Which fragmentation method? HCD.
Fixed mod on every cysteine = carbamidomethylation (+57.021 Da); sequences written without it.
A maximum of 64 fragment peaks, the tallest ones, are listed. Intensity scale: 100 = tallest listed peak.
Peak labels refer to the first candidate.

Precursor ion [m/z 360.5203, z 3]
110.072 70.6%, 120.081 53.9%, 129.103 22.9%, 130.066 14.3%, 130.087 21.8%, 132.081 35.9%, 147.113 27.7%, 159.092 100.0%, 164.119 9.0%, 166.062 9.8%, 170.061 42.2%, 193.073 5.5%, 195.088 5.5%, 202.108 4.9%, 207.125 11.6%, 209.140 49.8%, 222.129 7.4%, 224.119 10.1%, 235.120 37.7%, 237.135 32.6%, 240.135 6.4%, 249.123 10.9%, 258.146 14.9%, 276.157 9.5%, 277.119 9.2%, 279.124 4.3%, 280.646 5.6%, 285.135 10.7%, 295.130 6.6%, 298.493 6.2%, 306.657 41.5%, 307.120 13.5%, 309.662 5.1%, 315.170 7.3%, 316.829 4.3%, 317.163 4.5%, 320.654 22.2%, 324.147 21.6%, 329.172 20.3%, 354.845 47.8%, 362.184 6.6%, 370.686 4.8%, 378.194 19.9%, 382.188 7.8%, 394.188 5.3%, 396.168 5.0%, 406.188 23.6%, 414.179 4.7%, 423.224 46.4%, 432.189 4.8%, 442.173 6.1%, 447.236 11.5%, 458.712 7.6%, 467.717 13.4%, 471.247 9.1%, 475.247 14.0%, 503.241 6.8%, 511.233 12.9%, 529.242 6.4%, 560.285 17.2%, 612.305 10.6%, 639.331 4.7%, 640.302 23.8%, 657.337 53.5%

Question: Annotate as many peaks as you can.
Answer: H immonium (110.072) | F immonium (120.081) | y(1)-H2O (129.103) | y(1)-NH3 (130.087) | y(1) (147.113) | W immonium (159.092) | internal PH-CO (207.125) | internal HV-CO (209.140) | internal PH (235.120) | internal HV (237.135) | internal FE-CO (249.123) | y(2)-H2O (258.146) | y(2) (276.157) | internal FE (277.119) | y(4)^2 (280.646) | internal HF (285.135) | y(7)^3 (298.493) | b(2) (324.147) | b(5)^2 (329.172) | parent-NH3^3 (354.845) | internal PHF (382.188) | internal HFE-H2O (396.168) | internal HFE (414.179) | y(3) (423.224) | y(7)^2 (447.236) | internal HVPH (471.247) | internal PHFE (511.233) | y(4) (560.285) | y(5)-H2O (639.331)

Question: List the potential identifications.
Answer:
1. WHVPHFEK (firm)